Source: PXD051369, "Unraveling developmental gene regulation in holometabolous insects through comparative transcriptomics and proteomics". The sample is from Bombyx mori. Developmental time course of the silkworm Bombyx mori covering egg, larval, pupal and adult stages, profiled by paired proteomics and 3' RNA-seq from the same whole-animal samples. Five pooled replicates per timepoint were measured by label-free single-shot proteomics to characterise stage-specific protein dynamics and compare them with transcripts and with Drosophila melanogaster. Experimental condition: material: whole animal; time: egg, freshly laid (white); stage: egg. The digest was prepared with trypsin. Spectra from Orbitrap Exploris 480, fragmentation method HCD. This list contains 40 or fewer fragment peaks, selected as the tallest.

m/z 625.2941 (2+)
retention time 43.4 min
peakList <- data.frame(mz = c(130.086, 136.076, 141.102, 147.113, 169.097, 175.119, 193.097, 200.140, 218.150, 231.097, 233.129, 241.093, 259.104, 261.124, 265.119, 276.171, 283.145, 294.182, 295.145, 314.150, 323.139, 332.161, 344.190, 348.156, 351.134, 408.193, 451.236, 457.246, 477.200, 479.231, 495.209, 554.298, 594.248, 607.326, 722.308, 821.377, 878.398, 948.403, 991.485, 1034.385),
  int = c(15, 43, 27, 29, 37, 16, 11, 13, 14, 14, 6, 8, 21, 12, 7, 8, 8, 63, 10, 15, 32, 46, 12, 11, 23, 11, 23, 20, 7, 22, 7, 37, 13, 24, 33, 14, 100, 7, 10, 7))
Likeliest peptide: GSNIGVQC[Carbamidomethyl]C[Carbamidomethyl]VR
Match confidence: very high
Elemental formula: C48H84N18O17S2
Calculated mass: 1248.5703 Da
Share of listed intensity explained: 26%
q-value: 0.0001
Order not shown by the fragments: G1-N3, C8-V10
Annotation: 878.40 is y7, 722.31 is y5, 259.10 is b3, 175.12 is y1, 821.38 is y6, 594.25 is y4, 991.49 is y8, 241.09 is b3-H2O